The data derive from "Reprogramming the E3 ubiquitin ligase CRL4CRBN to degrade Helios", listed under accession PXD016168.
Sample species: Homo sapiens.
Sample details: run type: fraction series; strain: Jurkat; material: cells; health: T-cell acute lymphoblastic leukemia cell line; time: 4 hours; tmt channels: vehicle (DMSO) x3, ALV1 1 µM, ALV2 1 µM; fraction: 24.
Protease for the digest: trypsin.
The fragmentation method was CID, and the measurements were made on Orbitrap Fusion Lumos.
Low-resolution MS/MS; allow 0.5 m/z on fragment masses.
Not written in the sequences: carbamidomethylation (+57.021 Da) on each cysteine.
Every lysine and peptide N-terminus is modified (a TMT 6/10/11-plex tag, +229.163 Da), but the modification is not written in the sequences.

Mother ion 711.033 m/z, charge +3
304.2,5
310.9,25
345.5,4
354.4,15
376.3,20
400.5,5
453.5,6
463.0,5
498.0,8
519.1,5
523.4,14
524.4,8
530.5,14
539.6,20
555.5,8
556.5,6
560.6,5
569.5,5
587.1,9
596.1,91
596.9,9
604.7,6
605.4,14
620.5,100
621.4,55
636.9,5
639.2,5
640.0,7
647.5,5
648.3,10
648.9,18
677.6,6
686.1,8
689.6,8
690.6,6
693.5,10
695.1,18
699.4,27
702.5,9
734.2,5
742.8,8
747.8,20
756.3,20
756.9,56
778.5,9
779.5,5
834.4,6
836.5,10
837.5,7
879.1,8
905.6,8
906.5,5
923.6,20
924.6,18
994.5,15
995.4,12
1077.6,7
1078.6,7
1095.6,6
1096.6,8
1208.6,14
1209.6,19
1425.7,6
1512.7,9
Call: GISCMN[Deamidated]TTLSESPFK
Estimated confidence: 95%
PTMs: deamidation on N6 | Formula: C86[13C]8H153N19[15N]2O30S2 | Theoretical neutral mass: 2130.0743 Da | Explained intensity: 52% | Bonds covered: 10 of 14 | Protein's organism: Homo sapiens | Measured neutral mass: 2130.077 Da
Identified fragments:
y1	376.3
y2	523.4
y3	620.5
y3(2+)	310.9
y4(2+)	354.4
y5	836.5
y6	923.6
y7(2+)	519.1
y8(2+)	569.5
y10(2+)	677.6
y11(2+)	742.8
b4	647.5
b5	778.5
b7	994.5
b7(2+)	498.0
b8	1095.6
b9	1208.6
b10(2+)	648.3
b12(2+)	756.3
y6-H2O	905.6
b8-H2O	1077.6
b8-H2O(2+)	539.6
b9-H2O(2+)	596.1
b5 isotope	779.5
y5 isotope	837.5
y6-H2O isotope	906.5
b7 isotope	995.4